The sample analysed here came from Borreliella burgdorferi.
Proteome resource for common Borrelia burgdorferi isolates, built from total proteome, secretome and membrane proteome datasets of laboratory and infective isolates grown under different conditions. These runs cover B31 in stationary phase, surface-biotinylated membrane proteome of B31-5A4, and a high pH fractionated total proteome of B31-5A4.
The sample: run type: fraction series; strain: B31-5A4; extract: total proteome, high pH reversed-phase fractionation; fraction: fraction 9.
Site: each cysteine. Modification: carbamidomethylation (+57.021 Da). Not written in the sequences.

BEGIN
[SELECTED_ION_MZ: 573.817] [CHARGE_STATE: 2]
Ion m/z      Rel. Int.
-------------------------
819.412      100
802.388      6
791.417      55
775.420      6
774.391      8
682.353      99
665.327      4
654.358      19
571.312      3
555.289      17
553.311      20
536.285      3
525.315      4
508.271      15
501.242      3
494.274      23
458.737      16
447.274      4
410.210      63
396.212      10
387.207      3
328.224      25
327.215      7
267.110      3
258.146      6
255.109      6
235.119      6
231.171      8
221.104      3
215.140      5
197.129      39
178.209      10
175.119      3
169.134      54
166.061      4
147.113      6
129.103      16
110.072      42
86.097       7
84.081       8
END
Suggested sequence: unassigned
Precursor neutral mass: 1145.619 Da